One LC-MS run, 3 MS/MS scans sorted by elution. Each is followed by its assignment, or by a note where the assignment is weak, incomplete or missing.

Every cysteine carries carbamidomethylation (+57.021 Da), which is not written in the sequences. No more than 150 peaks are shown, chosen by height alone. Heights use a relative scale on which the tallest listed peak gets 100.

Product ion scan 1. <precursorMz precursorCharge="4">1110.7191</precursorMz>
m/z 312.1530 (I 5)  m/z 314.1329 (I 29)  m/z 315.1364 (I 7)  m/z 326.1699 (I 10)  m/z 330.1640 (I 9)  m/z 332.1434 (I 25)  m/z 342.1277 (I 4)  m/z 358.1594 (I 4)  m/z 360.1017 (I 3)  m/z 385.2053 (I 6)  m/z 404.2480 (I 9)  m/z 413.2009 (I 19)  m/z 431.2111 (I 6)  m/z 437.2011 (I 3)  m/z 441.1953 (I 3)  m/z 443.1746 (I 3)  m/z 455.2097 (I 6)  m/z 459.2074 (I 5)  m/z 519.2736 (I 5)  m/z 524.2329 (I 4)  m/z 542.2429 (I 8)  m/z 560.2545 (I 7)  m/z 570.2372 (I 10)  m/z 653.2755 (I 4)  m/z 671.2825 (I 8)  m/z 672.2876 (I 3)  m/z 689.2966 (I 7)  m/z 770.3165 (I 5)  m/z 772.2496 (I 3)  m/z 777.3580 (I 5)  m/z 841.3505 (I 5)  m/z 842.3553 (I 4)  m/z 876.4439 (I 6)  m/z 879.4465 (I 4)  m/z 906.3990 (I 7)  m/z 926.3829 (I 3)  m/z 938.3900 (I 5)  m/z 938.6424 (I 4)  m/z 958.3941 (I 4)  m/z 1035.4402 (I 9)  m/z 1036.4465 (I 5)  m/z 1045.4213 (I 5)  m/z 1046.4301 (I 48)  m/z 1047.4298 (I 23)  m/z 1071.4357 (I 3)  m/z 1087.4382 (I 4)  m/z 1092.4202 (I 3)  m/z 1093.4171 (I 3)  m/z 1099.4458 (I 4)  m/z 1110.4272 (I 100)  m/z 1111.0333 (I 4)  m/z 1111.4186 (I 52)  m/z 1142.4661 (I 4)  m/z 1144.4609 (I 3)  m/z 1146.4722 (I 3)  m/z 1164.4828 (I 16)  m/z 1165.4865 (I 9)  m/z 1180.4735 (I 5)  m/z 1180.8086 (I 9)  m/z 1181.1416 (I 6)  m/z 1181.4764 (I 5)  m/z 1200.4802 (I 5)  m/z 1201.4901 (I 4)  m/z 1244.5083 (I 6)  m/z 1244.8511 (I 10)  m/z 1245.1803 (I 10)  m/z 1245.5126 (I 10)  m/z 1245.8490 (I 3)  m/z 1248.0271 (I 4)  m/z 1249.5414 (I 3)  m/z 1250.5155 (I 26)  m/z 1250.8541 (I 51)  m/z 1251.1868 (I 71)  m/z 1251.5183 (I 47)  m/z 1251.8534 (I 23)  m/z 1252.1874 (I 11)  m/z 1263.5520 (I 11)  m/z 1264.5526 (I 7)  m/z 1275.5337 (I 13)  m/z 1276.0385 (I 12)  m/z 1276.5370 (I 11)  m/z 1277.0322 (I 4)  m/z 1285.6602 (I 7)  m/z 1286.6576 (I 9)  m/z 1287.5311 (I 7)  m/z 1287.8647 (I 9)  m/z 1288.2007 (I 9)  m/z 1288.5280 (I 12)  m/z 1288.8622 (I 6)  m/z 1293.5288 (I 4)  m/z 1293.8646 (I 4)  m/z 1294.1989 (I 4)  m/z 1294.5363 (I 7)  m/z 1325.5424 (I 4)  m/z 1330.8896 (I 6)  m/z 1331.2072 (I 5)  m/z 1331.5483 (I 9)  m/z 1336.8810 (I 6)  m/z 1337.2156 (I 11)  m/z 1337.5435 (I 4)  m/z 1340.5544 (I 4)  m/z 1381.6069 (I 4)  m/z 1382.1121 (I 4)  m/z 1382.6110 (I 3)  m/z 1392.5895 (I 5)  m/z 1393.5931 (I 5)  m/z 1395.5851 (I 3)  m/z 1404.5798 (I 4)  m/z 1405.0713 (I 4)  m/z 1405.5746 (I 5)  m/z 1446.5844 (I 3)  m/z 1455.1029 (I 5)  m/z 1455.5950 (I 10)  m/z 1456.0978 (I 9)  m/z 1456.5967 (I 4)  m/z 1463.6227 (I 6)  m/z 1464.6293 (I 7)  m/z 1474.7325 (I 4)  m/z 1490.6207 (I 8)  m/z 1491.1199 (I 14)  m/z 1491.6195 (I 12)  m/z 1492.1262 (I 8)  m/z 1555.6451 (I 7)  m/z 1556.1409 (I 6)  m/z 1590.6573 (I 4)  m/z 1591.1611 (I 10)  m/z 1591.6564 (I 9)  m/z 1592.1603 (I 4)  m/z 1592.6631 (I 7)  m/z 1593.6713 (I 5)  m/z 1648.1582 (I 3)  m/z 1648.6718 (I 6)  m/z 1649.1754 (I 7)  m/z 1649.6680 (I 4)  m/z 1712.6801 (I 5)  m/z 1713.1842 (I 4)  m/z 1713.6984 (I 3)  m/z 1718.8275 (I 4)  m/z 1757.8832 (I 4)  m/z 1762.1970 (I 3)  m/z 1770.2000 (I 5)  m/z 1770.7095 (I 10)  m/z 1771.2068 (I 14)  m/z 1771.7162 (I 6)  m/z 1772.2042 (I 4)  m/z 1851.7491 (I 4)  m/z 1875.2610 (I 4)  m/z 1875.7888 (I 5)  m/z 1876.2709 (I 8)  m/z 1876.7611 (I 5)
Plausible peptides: no peptide assigned

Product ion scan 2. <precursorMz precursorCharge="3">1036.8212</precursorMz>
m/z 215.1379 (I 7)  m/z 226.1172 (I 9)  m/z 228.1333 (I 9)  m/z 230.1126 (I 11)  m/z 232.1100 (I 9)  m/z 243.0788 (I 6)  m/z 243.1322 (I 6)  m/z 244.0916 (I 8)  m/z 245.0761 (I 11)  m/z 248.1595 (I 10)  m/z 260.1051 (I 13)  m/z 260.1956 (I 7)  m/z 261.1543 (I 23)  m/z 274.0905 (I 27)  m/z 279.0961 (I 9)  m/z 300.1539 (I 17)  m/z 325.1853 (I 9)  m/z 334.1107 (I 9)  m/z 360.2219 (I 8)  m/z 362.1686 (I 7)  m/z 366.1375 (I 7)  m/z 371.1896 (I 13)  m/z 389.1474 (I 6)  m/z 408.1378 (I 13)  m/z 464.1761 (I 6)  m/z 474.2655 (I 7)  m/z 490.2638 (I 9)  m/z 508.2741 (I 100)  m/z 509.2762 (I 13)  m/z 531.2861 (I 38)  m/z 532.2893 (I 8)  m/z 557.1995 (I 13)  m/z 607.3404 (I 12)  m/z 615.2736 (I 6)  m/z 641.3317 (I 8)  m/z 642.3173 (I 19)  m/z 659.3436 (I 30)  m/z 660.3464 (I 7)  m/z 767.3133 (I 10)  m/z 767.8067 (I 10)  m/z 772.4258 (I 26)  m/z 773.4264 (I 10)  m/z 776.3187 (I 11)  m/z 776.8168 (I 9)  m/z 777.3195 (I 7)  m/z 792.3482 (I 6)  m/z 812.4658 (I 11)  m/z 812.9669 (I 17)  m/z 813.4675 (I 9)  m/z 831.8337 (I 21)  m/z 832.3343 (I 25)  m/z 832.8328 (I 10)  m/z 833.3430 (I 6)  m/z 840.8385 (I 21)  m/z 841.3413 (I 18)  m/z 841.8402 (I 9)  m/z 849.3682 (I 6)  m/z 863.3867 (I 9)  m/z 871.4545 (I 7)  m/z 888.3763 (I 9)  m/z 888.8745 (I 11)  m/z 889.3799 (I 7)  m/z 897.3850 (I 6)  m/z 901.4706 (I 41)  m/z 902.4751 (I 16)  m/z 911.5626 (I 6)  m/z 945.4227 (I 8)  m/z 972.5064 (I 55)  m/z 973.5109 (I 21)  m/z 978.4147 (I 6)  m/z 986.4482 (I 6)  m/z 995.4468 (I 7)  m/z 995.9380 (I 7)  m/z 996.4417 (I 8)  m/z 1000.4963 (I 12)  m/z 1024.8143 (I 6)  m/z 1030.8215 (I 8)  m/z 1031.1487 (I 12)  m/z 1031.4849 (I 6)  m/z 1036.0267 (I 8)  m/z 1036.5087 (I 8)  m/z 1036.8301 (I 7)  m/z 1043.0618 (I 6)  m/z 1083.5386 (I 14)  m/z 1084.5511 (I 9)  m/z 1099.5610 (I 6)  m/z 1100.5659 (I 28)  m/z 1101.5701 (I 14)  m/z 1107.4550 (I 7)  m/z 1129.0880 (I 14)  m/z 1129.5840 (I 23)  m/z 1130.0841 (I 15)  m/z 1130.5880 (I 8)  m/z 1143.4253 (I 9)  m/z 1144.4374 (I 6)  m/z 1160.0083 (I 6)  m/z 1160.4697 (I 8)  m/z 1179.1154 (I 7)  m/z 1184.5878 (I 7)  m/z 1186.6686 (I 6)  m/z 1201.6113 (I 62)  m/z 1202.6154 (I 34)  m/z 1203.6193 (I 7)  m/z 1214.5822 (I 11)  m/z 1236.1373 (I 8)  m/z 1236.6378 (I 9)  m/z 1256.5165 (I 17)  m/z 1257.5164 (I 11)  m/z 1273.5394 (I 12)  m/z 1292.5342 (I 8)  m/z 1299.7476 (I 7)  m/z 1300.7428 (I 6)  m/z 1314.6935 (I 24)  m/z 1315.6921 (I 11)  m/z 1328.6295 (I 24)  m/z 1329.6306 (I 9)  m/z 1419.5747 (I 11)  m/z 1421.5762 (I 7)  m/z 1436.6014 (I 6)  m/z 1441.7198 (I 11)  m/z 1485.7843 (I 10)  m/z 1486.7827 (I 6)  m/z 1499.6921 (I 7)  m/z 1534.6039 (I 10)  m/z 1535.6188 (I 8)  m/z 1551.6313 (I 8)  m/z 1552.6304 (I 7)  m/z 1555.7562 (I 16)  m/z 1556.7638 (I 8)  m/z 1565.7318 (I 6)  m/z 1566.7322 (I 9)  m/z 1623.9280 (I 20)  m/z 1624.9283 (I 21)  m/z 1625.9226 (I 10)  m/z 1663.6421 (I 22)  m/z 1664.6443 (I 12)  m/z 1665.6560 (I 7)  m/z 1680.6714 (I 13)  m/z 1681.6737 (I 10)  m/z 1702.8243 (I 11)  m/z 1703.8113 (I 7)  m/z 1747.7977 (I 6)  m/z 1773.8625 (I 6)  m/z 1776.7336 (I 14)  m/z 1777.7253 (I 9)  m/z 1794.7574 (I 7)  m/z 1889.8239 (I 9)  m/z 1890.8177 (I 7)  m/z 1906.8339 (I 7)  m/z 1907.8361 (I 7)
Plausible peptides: {"QMENADAERDIYDELLTQAEIQGNVNK at M+1": 0.90}
Calculated monoisotopic mass: 3106.4513 Da
Assigned peaks:
m/z 215.1379: LT internal
m/z 230.1126: TQ internal
m/z 232.1100: a2+
m/z 243.0788: b2-NH3+
m/z 243.1322: EL internal
m/z 244.0916: EN internal
m/z 245.0761: DE internal
m/z 260.1051: b2+
m/z 261.1543: y2+
m/z 279.0961: YD internal
m/z 360.2219: y3+
m/z 371.1896: EIQ internal
m/z 389.1474: b3+
m/z 408.1378: YDE internal
m/z 474.2655: y4+
m/z 531.2861: y5+
m/z 532.2893: y5+ M+1
m/z 557.1995: b5-NH3+
m/z 642.3173: y6-NH3+
m/z 659.3436: y6+
m/z 660.3464: y6+ M+1
m/z 767.3133: b13-H2O++
m/z 772.4258: y7+
m/z 773.4264: y7+ M+1
m/z 776.3187: b13++
m/z 776.8168: b13++ M+1
m/z 777.3195: b13++ M+2
m/z 831.8337: b14-H2O++
m/z 832.3343: b14-NH3++
m/z 832.8328: b14-NH3++ M+1
m/z 840.8385: b14++
m/z 841.3413: b14++ M+1
m/z 841.8402: b14++ M+2
m/z 888.3763: b15-H2O++
m/z 888.8745: b15-NH3++
m/z 889.3799: b15-NH3++ M+1
m/z 897.3850: b15++
m/z 901.4706: y8+
m/z 902.4751: y8+ M+1
m/z 972.5064: y9+
m/z 973.5109: y9+ M+1
m/z 995.4468: b17-H2O++
m/z 1083.5386: y10-NH3+
m/z 1084.5511: y10-NH3+ M+1
m/z 1100.5659: y10+
m/z 1101.5701: y10+ M+1
m/z 1143.4253: b10-NH3+
m/z 1144.4374: b10-NH3+ M+1
m/z 1160.0083: b20-NH3++
m/z 1184.5878: y11-NH3+
m/z 1201.6113: y11+
m/z 1202.6154: y11+ M+1
m/z 1203.6193: y11+ M+2
m/z 1256.5165: b11-NH3+
m/z 1257.5164: b11-NH3+ M+1
m/z 1273.5394: b11+
m/z 1314.6935: y12+
m/z 1315.6921: y12+ M+1
m/z 1419.5747: b12-NH3+
m/z 1436.6014: b12+
m/z 1534.6039: b13-NH3+
m/z 1535.6188: b13-NH3+ M+1
m/z 1551.6313: b13+
m/z 1552.6304: b13+ M+1
m/z 1663.6421: b14-NH3+
m/z 1664.6443: b14-NH3+ M+1
m/z 1665.6560: b14-NH3+ M+2
m/z 1680.6714: b14+
m/z 1681.6737: b14+ M+1
m/z 1776.7336: b15-NH3+
m/z 1777.7253: b15-NH3+ M+1
m/z 1889.8239: b16-NH3+
m/z 1890.8177: b16-NH3+ M+1
m/z 1906.8339: b16+
m/z 1907.8361: b16+ M+1

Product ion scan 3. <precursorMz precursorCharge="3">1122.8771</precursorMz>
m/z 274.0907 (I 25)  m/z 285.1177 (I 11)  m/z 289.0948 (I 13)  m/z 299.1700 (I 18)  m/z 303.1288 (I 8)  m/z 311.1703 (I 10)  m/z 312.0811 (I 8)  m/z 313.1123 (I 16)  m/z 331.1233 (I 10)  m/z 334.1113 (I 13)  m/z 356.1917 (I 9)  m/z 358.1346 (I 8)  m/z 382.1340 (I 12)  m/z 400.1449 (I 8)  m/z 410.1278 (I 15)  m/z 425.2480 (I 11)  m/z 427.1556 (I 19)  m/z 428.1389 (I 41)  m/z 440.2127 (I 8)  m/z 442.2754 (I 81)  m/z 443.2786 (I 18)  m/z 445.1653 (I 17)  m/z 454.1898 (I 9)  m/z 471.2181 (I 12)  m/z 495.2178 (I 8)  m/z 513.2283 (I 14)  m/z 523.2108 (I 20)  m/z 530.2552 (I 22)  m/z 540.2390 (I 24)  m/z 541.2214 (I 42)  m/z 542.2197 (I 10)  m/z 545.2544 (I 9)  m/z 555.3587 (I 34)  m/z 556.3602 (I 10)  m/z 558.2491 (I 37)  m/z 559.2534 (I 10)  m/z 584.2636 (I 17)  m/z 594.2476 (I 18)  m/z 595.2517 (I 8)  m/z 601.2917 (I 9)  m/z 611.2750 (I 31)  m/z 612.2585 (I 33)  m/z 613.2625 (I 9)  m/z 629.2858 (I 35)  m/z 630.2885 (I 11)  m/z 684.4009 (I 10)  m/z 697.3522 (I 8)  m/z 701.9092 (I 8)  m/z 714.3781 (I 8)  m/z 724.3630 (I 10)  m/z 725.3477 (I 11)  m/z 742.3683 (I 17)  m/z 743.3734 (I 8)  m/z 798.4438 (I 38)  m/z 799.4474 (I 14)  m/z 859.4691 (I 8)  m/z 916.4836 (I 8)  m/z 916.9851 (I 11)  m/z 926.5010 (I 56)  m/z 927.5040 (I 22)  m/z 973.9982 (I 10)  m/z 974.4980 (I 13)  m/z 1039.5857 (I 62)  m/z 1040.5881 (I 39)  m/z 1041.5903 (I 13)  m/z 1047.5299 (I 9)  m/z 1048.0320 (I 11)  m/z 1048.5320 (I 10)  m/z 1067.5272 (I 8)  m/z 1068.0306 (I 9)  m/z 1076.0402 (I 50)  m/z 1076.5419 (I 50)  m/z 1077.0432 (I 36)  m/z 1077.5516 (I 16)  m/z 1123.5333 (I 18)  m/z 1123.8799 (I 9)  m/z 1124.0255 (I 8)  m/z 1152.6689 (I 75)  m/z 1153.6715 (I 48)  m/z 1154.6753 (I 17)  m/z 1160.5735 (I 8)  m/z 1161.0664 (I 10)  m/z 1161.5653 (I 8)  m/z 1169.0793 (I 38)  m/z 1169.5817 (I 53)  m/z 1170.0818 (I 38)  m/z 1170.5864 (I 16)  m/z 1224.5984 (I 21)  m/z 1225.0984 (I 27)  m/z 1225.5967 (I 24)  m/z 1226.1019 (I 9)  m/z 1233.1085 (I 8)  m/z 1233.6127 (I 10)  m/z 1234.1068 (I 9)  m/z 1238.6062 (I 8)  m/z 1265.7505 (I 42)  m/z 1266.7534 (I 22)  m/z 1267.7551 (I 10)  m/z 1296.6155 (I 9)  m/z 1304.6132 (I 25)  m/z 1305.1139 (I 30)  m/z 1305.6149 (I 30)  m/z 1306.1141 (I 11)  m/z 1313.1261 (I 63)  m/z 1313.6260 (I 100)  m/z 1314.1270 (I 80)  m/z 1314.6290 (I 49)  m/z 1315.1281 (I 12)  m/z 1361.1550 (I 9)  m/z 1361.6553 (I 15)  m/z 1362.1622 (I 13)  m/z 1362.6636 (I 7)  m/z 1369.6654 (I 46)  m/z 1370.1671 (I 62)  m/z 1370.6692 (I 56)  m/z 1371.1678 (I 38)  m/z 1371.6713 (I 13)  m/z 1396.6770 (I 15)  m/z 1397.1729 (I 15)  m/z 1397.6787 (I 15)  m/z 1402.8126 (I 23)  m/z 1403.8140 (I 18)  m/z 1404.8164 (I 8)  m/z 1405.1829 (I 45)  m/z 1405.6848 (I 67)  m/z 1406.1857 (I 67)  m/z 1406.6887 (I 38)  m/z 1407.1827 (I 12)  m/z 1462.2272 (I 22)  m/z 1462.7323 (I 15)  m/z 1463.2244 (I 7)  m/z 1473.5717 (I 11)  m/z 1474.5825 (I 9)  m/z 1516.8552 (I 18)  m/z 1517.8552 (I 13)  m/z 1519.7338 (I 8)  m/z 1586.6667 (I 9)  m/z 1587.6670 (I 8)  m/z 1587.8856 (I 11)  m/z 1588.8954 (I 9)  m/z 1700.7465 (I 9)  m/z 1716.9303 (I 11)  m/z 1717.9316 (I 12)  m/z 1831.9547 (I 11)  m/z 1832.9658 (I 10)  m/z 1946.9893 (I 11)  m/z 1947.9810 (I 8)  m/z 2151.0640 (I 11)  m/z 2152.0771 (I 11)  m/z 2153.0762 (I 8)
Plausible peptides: unidentified

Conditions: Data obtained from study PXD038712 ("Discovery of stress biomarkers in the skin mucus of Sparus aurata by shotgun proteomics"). This sample is of Sparus aurata origin. Conditions of this sample: material: skin mucus; treatment: hypoxia. enzyme=trypsin. The instrument used was Q Exactive.